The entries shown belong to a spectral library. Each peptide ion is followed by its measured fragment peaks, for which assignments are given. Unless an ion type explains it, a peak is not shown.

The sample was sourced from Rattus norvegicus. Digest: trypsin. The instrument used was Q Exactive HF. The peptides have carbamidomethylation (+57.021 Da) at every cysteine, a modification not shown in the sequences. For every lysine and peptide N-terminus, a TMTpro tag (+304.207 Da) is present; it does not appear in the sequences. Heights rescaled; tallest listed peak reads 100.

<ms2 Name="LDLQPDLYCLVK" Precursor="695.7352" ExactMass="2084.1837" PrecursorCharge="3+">
<mzs>136.076 213.087 246.127 274.122 305.215 324.101 326.171 418.299 451.320 533.326 550.389 646.410 663.474 746.473 774.468 823.503 986.551 1099.634 1234.704 1262.699</mzs>
<intensities>20 27 5 3 6 4 14 8 56 19 45 21 18 6 100 22 35 24 5 6</intensities>
<label>"imm Y" "internal PD" "internal CL-CO" "internal CL" "intact tag" "internal YC" "internal PDL" "b1" "y1" "b2" "y2" "b3" "y3" "a4" "b4" "y4" "b6" "b7" "a8" "b8"</label>
</ms2>
Assignment confidence: confident, 99%

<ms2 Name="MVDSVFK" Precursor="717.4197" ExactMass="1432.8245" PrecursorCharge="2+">
<mzs>120.081 305.215 408.260 436.254 451.320 507.330 535.324 598.389 650.350 697.457 708.416 709.389 737.382 784.489 808.456 818.440 836.451 955.523 983.520 998.585 1433.833</mzs>
<intensities>6 11 7 26 22 2 11 26 29 6 2 2 21 25 8 6 23 2 16 11 100</intensities>
<label>"imm F" "intact tag" "a1" "b1" "y1" "a2" "b2" "y2" "b3" "y3" "precursor-H2O²⁺" "a4" "b4" "y4" "a5" "b5-H2O" "b5" "a6" "b6" "y6" "precursor"</label>
</ms2>
Assignment confidence: confident, 99%